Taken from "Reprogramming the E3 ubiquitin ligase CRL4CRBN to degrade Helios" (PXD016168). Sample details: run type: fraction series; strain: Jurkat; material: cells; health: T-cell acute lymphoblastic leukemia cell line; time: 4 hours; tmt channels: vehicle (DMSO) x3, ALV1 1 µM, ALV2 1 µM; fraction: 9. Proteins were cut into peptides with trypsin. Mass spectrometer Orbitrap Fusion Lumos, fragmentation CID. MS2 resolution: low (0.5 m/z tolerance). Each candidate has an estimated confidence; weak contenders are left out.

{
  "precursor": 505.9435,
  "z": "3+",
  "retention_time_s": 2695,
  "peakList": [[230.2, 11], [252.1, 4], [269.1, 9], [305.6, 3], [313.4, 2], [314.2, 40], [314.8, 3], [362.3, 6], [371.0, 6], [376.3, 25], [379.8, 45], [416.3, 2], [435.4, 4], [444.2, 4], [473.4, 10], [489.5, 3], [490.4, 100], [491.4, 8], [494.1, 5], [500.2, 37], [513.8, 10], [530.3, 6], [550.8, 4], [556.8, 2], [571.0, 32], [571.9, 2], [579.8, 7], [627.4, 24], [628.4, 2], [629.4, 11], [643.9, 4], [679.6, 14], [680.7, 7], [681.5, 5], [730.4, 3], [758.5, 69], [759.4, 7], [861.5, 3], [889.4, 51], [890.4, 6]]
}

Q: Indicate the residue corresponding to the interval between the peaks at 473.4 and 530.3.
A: Between the peaks lies a gap of 56.9, matching glycine (G), for which the residue mass is 57.0.

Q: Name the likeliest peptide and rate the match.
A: (+229.16)-WGGVEMHNK(+229.16) (99%)

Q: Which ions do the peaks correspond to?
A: 376.3: y1, 490.4: y2, 627.4: y3, 314.2: y3++, 444.2: y5++, 550.8: y8++, 416.3: b1, 473.4: b2, 530.3: b3, 629.4: b4, 889.4: b6, 571.0: b8++, 435.4: y5-H2O++, 379.8: y4++ or b5++, 758.5: y4 or b5, 500.2: precursor-H2O+++, 491.4: y2 iso1, 628.4: y3 iso1, 890.4: b6 iso1

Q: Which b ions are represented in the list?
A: b1, b2, b3, b4, b6 and b8.

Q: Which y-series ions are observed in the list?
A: y1, y2, y3, y5 and y8.

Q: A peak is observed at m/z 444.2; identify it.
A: The peak at m/z 444.2 is the ion y5++, which here means the last 5 residues (EMHNK), charge 2+.

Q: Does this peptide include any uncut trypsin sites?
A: The peptide contains none.